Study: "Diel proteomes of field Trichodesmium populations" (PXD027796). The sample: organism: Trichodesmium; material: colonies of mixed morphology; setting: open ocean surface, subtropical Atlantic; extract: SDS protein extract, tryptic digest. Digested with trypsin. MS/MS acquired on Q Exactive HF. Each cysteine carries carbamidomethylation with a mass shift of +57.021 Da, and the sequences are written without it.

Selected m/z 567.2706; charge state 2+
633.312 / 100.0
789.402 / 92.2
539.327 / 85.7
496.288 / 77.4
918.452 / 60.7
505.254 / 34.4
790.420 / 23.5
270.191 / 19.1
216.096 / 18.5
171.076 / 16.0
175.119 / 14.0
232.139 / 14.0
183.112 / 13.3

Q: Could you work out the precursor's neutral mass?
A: (m/z − 1.00728) × 2 = 1132.527 Da.

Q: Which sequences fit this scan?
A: SGAEGVQCIGR
Chance of being right: 0.99
Close rivals: none close

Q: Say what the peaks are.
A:
  175.119 y1
  216.096 b3
  232.139 y2
  505.254 y4
  633.312 y5
  789.402 y7
  918.452 y8

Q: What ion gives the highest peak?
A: m/z 633.312 is y5: the last 5 residues (QCIGR), charge 1+.